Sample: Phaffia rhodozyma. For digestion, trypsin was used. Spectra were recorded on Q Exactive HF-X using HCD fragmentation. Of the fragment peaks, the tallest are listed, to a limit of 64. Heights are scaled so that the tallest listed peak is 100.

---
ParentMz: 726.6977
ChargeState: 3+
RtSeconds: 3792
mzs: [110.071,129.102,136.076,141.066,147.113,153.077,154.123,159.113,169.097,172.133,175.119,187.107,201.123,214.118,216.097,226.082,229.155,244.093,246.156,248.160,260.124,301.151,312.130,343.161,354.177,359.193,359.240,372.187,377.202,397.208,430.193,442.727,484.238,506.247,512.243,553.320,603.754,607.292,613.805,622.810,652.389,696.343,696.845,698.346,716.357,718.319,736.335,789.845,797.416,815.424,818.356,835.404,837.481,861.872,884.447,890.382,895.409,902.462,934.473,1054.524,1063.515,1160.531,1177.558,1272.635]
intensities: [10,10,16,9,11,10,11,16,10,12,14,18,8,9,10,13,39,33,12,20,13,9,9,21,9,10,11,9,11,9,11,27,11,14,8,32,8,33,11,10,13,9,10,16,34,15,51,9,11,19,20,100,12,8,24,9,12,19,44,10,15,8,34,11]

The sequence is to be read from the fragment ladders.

Neutral mass 2177.071 Da (precursor m/z 726.6977, 3+).

The y ladder begins at 19.018 (water plus a proton) and is read from the C-terminus:
y1 147.113: +128.095 = K
y2 248.160: +101.047 = T
y3 377.202: +129.042 = E
y4 506.247: +129.045 = E
y5 607.292: +101.045 = T
y6 736.335: +129.043 = E
y7 835.404: +99.069 = V
y8 934.473: +99.069 = V
y9 1063.515: +129.042 = E
y10 1177.558: +114.043 = N
MH+ exceeds the last y ion by 1000.52, corresponding to an open gap

Take a proton (1.007) as the start and read the b series from the N-terminus:
b 372.187: +371.180 = an open gap
b 716.357: +344.170 = an open gap
b 815.424: +99.067 = V
b 902.462: +87.038 = S

Between the cleavages of b 902.462 and y 1177.558, by the precursor mass: 99.07 = V

These steps get as far as [371.180 Da][344.170 Da]VSVNEVVETEETK, leaving the gaps open.

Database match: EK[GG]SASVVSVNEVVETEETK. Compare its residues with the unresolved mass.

371.180 = EK[GG] (calculated 371.180)
344.170 = SASV (calculated 344.170)
Total: 2177.070 Da calculated, 2177.071 Da from the precursor.

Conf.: very high
Explained peaks: y1-18 at 129.102, y1 at 147.113, SV-28 internal at 159.113, SV-18 internal at 169.097, SV internal at 187.107, VN internal at 214.118, NE-28 internal at 216.097, NE-18 internal at 226.082, NE internal at 244.093, y2 at 248.160, SVN internal at 301.151, VNE internal at 343.161, b2-18 at 354.177, y3-18 at 359.193, b2 at 372.187, y3 at 377.202, SVNE internal at 430.193, b8-18(2+) at 442.727, y4 at 506.247, b4-18 at 512.243, y5 at 607.292, b11-18(2+) at 613.805, b11(2+) at 622.810, b6-18 at 698.346, b6 at 716.357, y6-18 at 718.319, y6 at 736.335, b7-18 at 797.416, b7 at 815.424, y7 at 835.404, b8-18 at 884.447, b8 at 902.462, y8 at 934.473, y9 at 1063.515, y10-17 at 1160.531, y10 at 1177.558